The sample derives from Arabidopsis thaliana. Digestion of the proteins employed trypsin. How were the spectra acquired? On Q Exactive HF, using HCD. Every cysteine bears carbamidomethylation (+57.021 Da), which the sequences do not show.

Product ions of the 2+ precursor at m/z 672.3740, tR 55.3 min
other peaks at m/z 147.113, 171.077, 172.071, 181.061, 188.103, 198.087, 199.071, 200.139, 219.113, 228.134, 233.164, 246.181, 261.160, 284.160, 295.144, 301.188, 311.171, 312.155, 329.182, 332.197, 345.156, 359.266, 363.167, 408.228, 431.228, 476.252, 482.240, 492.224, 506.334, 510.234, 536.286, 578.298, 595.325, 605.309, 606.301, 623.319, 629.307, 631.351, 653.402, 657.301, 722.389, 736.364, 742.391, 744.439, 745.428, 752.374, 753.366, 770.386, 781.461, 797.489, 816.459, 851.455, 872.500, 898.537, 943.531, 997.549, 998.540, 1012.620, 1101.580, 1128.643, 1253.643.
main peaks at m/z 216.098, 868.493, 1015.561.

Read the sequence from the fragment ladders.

The precursor appears at m/z 672.3740 with charge 2+; its neutral mass is 1342.733 Da.

y ladder as read from the C-terminus, with water plus a proton (19.018) as the base:
y1 147.113: +128.095 = K
y2 246.181: +99.068 = V
y3 359.266: +113.085 = L/I
y4 506.334: +147.068 = F
y5 653.402: +147.068 = F
y6 781.461: +128.059 = Q
y7 868.493: +87.032 = S
y8 1015.561: +147.068 = F
y9 1128.643: +113.082 = L/I
The gap from the last y ion to the whole peptide (MH+) is 215.10, which corresponds to a gap that may be N + T, or Q + S (this step gives no order)

b series, reading in from the N-terminus, initial value a proton (1.007):
b2 216.098: +215.091 = a gap that may be N + T, or Q + S (this step gives no order)
b3 329.182: +113.084 = L/I
b4 476.252: +147.070 = F

Sequence with mass gaps: {215.091}LFSQFFLVK. I and L are not distinguished.

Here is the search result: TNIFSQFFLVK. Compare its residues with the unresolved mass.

215.091: TN, 215.091 by calculation
Whole peptide: calculated 1342.729 Da, measured 1342.733.

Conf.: almost certain, 99%
Peak annotations:
147.113	y1 +K
246.181	y2 +V
359.266	y3 +L
506.334	y4 +F
653.402	y5 +F
781.461	y6 +Q
868.493	y7 +S
1015.561	y8 +F
1128.643	y9 +I
216.098	b2 +TN
329.182	b3 +I
476.252	b4 +F
997.549	y8-18
998.540	y8-17
198.087	b2-18
199.071	b2-17
311.171	b3-18
312.155	b3-17
188.103	a2
301.188	a3
200.139	internal NI-28
228.134	internal NI
233.164	internal IF-28
261.160	internal IF
295.144	internal FF
345.156	internal FSQ-18
363.167	internal FSQ
408.228	internal FFL
510.234	internal FSQF
536.286	internal QFFL